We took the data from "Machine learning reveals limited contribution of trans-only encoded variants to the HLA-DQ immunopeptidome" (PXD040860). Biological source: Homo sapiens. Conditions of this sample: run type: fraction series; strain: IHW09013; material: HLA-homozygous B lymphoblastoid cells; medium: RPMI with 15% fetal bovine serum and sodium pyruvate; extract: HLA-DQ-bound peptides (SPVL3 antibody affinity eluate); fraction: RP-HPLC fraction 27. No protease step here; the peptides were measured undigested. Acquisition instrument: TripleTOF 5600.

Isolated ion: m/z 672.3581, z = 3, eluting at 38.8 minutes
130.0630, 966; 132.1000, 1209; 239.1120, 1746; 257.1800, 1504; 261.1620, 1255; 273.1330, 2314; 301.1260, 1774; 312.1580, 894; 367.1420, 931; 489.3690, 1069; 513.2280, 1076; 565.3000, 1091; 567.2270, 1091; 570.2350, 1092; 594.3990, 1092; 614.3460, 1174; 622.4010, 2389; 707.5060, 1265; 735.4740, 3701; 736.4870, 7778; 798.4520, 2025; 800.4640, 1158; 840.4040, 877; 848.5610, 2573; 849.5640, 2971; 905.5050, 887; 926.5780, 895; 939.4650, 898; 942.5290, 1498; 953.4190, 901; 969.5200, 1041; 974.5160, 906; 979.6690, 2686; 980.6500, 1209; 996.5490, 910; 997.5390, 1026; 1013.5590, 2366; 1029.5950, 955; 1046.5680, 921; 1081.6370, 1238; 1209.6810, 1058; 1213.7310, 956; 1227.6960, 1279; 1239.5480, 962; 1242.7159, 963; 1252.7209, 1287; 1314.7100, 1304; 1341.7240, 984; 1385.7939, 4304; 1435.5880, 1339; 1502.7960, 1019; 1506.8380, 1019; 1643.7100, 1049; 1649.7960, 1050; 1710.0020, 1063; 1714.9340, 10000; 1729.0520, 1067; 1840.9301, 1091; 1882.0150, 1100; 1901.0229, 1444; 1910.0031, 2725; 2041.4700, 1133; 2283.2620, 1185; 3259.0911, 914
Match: NWDTLASTLSKVREQLGP [99%]
Molecular formula: C88H143N25O29
Calculated monoisotopic mass: 2014.0484 Da
Mass error: +2.0 ppm
Explained intensity: 34%
Source protein: Apolipoprotein A-I (APOA1, P15497)
Position in protein: 72-89
Taxon: Bos taurus
Observed mass: 2014.052 Da
Stretches of unproven order: T4-L5, T8-L9, V12-P18
Annotation: 273.1330 -> a2, 301.1260 -> b2, 614.3460 -> y11^2, 798.4520 -> y7, 800.4640 -> y15^2, 926.5780 -> y8, 942.5290 -> y17-NH3^2, 996.5490 -> y9-NH3, 997.5390 -> y9-NH3+i, 1013.5590 -> y9, 1209.6810 -> y11-H2O, 1227.6960 -> y11, 1314.7100 -> y12, 1385.7939 -> y13, 1714.9340 -> y16, 1882.0150 -> b17-H2O, 1901.0229 -> y17